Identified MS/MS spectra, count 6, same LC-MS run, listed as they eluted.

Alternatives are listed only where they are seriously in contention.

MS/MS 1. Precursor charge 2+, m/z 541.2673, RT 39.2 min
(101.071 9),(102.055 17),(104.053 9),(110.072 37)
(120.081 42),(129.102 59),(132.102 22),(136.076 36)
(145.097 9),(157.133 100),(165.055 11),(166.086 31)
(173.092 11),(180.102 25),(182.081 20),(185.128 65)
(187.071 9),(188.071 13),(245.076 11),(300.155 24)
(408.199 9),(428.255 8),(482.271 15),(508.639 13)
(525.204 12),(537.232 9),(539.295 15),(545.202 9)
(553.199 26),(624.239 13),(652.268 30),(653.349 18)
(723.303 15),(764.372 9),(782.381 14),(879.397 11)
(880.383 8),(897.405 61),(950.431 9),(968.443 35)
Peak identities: a2 at 157.133, b2 at 185.128, y9 at 897.405, immonium H at 110.072, y10 at 968.443, b3 at 300.155, y1 at 132.102, immonium E at 102.055, y6 at 539.295, y5 at 482.271, y8 at 782.381, internal DE at 245.076, y9-18 at 879.397, internal AD at 187.071, b10 at 950.431, y8-18 at 764.372, internal NGHV at 408.199, y9-17 at 880.383
ID: LADENGHVGGL
Confidence: 99%
Not ruled out: none found
Mods: none
Precursor mass error: +0.1 ppm
Organism: Homo sapiens

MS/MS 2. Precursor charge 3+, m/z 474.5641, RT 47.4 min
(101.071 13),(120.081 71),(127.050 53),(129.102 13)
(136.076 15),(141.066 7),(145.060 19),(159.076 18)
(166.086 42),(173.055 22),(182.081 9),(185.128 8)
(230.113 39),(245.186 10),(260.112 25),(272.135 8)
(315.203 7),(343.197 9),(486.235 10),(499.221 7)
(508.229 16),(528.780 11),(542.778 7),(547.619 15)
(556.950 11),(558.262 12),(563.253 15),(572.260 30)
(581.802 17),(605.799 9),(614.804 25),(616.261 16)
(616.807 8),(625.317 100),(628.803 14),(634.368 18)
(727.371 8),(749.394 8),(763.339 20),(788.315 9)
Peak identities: y11(2+) at 625.317, immonium F at 120.081, y1 at 166.086, b11(2+) at 572.260, b2 at 173.055, a2 at 145.060, internal SA at 159.076, y5 at 634.368, y10(2+) at 581.802, b10(2+) at 508.229, b11-18(2+) at 563.253, b12(2+) at 628.803, immonium Q at 101.071, b6 at 558.262, b8 at 788.315, y11-17(2+) at 616.807, y6 at 749.394, b10-18(2+) at 499.221, internal SA-18 at 141.066
ID: GDSARADDARQLF
Confidence: 99%
Not ruled out: none found
Mods: none
Precursor mass error: +0.7 ppm
Organism: Homo sapiens

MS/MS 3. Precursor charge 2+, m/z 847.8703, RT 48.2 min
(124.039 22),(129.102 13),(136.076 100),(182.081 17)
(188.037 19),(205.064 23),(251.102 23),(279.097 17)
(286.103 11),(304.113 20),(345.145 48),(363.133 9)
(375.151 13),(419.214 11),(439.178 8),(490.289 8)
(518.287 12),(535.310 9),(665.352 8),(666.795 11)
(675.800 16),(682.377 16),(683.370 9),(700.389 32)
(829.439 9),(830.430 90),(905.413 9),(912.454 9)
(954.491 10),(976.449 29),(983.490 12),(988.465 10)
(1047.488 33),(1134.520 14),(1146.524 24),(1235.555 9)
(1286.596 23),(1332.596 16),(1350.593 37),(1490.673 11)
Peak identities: immonium Y at 136.076, y2 at 345.145, b14 at 1350.593, b11 at 1047.488, b10 at 976.449, b14-64 at 1286.596, b2 at 205.064, internal DY-28 at 251.102, internal STD at 304.113, internal DY at 279.097, y1 at 182.081, b14(2+) at 675.800, y12 at 1332.596, b12 at 1134.520, internal ASTD at 375.151, b11-64 at 983.490, internal STD-18 at 286.103, y14 at 1490.673, b4 at 363.133, b9 at 905.413, b10-64 at 912.454
ID: GM[Oxidation]GTSVERAAASTDYY
Confidence: 99%
Not ruled out: none found
Mods: oxidation on M2
Precursor mass error: +0.4 ppm
Organism: Homo sapiens

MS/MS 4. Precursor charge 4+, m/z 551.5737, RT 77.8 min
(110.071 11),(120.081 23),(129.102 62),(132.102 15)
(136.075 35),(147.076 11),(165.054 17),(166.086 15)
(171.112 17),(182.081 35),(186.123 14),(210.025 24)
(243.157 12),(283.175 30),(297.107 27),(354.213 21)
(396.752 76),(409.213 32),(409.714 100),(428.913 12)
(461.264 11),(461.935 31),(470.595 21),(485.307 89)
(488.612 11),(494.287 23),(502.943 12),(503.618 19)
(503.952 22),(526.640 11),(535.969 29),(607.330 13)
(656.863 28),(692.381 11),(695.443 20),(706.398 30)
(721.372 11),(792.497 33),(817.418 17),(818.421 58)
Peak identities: y5 at 485.307, y8(2+) at 396.752, y8 at 792.497, b12(2+) at 706.398, internal PGK at 283.175, b14(3+) at 535.969, b11(2+) at 656.863, b13(3+) iso1 at 503.952, internal PGKA at 354.213, y7 at 695.443, b13(3+) at 503.618, y1 at 132.102, b10(2+) at 607.330, y5(2+) at 243.157
ID: KNELERDSKIVVPPLPGKAL
Confidence: 90%
Not ruled out: none found
Mods: none
Precursor mass error: -3.6 ppm
Organism: Homo sapiens

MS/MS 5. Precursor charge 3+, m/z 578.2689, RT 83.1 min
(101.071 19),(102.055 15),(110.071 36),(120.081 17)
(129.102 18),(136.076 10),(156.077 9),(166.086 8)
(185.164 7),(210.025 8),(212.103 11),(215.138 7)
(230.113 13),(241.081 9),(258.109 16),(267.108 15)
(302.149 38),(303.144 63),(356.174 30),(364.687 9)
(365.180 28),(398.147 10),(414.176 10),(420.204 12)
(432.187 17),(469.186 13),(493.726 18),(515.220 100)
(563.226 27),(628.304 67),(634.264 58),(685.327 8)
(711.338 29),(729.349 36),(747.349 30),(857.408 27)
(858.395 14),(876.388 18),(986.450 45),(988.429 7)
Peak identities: b4 at 515.220, b5 at 628.304, y2 at 303.144, y5 at 634.264, b8 at 986.450, b6 at 729.349, immonium H at 110.071, b6-18(2+) at 356.174, y6 at 747.349, b6-18 at 711.338, b6(2+) at 365.180, y4 at 563.226, b7 at 857.408, immonium Q at 101.071, b8(2+) at 493.726, y7 at 876.388, y3 at 432.187, immonium F at 120.081, internal QE at 258.109, immonium E at 102.055, internal EH at 267.108, internal AMEH at 469.186, internal TQ at 230.113, b7-18(2+) at 420.204, internal TQ-18 at 212.103, y3-18 at 414.176, internal MEH at 398.147, y1 at 166.086, internal LT at 215.138
ID: RDQDLTQEIAMEHF
Confidence: 99%
Not ruled out: none found
Mods: none
Precursor mass error: -2.2 ppm
Organism: Homo sapiens

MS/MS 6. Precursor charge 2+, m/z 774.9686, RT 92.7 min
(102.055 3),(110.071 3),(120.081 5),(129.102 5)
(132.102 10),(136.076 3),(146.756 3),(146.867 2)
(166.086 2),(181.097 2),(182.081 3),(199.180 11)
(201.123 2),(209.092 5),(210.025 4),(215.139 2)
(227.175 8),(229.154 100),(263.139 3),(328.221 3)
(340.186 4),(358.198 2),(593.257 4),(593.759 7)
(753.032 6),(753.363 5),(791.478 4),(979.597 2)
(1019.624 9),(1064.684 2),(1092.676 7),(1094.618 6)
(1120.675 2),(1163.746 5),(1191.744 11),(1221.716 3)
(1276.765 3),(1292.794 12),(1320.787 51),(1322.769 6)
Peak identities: y2 at 229.154, b12 at 1320.787, a12 at 1292.794, a2 at 199.180, b11 at 1191.744, y1 at 132.102, y9 at 1019.624, b2 at 227.175, b10 at 1092.676, y12 at 1322.769, a11 at 1163.746, y3-18 at 340.186, y11 at 1221.716, b3 at 328.221, immonium E at 102.055, internal LT at 215.139, y10 at 1120.675, b9 at 979.597, y3 at 358.198, a10 at 1064.684
ID: LLTTTPRPVIVEPL
Confidence: 99%
Not ruled out: none found
Mods: none
Precursor mass error: -3.9 ppm
Organism: Homo sapiens

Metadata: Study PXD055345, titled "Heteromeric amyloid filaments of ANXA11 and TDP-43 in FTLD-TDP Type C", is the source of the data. The sample was prepared from Homo sapiens. Sample details: material: prefrontal cortex, sarkosyl-insoluble filament extract; clinical group: FTLD-TDP type C; extract: sarkosyl-insoluble, chymotrypsin digest; fraction: 1. Proteolysis was carried out with chymotrypsin. Instrument: Q Exactive Plus; fragmentation: HCD.